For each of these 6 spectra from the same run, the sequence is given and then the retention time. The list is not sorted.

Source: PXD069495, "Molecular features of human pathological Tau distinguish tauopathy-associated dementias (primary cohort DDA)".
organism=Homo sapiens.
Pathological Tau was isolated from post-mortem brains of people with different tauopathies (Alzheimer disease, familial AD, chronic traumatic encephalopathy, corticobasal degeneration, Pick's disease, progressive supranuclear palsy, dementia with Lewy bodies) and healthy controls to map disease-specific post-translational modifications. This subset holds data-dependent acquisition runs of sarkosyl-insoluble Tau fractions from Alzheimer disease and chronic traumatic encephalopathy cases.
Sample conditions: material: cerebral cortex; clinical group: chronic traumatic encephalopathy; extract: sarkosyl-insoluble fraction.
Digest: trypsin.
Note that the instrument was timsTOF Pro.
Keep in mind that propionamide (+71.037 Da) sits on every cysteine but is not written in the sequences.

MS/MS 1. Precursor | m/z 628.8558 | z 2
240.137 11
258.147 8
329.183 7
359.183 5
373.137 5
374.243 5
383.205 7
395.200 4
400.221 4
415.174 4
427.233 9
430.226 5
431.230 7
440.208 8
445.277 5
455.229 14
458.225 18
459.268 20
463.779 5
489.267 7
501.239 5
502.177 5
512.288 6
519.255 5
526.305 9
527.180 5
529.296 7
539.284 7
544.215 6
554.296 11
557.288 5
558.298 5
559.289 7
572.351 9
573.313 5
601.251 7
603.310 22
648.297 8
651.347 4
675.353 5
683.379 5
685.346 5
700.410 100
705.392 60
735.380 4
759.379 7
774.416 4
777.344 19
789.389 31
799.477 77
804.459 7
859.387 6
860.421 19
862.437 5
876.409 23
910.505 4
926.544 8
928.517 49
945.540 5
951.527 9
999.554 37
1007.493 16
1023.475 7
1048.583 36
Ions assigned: 459.27 y4 | 572.35 y5 | 700.41 y7 | 799.48 y8 | 928.52 y9 | 999.55 y10 | 258.15 b3 | 329.18 b4 | 458.23 b5 | 557.29 b6 | 685.35 b8 | 683.38 y7-NH3 | 910.51 y9-H2O | 240.14 b3-H2O | 440.21 b5-H2O | 539.28 b6-H2O | 430.23 a5 | 529.30 a6
Peptide call: GSLAEVAGLQVGR, secure
Recorded at 55.6 min

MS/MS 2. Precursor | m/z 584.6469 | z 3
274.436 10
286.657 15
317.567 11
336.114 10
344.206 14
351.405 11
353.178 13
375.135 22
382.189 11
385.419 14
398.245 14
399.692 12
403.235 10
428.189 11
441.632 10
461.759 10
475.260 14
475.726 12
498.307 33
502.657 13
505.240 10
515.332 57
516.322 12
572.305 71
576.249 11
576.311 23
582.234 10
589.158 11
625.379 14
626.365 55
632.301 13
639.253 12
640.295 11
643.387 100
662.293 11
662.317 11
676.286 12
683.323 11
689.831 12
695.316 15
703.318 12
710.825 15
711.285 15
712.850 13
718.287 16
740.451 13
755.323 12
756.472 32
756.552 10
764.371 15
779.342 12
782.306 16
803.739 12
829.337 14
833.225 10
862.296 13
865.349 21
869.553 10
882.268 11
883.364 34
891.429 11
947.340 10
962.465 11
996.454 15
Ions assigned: 515.33 y4 | 643.39 y5 | 756.47 y6 | 869.55 y7 | 582.23 b4 | 711.29 b5 | 782.31 b6 | 883.36 b7 | 996.45 b8 | 498.31 y4-NH3 | 626.37 y5-NH3 | 865.35 b7-H2O | 375.14 int(CEA)
Peptide call: FPYCEATLLQQLVR, secure
Recorded at 91.1 min

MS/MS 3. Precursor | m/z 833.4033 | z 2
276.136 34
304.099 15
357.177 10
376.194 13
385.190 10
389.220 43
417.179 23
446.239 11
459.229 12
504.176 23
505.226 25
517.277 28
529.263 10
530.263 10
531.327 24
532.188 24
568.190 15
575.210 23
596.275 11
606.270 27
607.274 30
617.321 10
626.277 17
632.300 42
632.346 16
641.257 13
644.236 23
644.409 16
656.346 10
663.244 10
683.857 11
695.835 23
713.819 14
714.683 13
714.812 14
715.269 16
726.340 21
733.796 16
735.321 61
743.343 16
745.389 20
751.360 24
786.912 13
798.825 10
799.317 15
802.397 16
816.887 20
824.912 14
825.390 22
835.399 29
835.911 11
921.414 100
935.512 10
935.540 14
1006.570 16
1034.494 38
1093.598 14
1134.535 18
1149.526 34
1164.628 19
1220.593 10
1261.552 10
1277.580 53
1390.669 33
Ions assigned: 505.23 y4 | 606.27 y5 | 735.32 y6 | 921.41 y8 | 1034.49 y9 | 1149.53 y10 | 1277.58 y11 | 1390.67 y12 | 695.84 y12++ | 276.14 b2 | 389.22 b3 | 517.28 b4 | 632.30 b5 | 745.39 b6 | 751.36 y13-NH3++ | 357.18 int(IQD)
Peptide call: FQIQDISVETEDNK, secure
Recorded at 59.1 min

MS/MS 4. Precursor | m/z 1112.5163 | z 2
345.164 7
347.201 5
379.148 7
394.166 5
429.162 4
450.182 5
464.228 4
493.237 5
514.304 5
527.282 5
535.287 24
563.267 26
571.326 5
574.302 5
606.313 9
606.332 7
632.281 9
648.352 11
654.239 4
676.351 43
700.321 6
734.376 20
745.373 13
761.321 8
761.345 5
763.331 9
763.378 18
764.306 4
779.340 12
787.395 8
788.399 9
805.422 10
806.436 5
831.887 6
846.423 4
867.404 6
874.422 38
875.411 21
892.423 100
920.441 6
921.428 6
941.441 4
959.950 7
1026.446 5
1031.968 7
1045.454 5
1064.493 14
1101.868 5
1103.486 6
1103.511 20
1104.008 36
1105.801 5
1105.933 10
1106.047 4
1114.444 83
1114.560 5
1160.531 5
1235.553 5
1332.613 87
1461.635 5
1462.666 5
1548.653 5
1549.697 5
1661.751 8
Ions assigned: 347.20 y3 | 535.29 y5 | 606.31 y6 | 734.38 y8 | 805.42 y9 | 920.44 y10 | 1064.49 y12 | 1235.55 y14 | 1332.61 y15 | 1461.64 y16 | 1661.75 y18 | 345.16 b3 | 563.27 b5 | 676.35 b6 | 763.38 b7 | 892.42 b8 | 1160.53 b11 | 787.40 y9-H2O | 788.40 y9-NH3 | 745.37 b7-H2O | 874.42 b8-H2O | 648.35 a6 | 1103.51 precursor-H2O++ | 1104.01 precursor-NH3++ | 450.18 int(GCFA)
Peptide call: IGCFALSEPGNGSDAGAASTTAR, secure
Recorded at 53.0 min

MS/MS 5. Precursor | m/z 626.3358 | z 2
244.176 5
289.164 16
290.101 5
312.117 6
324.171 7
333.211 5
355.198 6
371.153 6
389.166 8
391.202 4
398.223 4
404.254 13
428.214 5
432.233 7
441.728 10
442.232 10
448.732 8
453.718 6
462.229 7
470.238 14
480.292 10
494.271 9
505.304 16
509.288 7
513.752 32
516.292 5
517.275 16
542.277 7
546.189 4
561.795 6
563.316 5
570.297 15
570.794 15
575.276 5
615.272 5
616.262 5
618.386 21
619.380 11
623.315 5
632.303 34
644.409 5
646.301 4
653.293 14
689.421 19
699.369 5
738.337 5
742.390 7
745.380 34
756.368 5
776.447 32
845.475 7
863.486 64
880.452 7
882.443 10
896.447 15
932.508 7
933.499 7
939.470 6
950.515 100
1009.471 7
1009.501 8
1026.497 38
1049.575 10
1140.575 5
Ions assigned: 333.21 y3 | 404.25 y4 | 505.30 y5 | 618.39 y6 | 689.42 y7 | 776.45 y8 | 863.49 y9 | 950.52 y10 | 1049.58 y11 | 389.17 b4 | 845.48 y9-H2O | 932.51 y10-H2O | 933.50 y10-NH3 | 516.29 y11-H2O++ | 371.15 b4-H2O | 616.26 b7-H2O
Peptide call: SDVSSSALTASVK, probable
Recorded at 33.8 min

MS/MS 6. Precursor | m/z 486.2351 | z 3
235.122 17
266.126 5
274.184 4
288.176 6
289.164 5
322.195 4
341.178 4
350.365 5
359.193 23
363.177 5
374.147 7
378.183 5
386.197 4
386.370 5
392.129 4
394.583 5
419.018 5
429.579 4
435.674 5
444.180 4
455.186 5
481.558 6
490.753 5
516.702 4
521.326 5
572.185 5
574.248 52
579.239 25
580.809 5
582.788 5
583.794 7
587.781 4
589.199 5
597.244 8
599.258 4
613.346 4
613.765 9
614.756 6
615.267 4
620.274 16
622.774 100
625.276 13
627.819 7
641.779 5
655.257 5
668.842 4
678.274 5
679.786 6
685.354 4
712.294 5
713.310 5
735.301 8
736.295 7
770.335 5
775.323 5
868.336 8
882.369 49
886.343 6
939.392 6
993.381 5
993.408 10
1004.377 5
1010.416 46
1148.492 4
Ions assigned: 359.19 y3 | 620.27 y5 | 735.30 y6 | 882.37 y7 | 574.25 y9++ | 622.77 y10++ | 993.41 y8-NH3 | 613.77 y10-H2O++ | 235.12 int(PH) | 266.13 int(HQ) | 363.18 int(PHQ) | 625.28 int(PHQFD)
Peptide call: VIPHQFDSCPDK, secure
Recorded at 27.9 min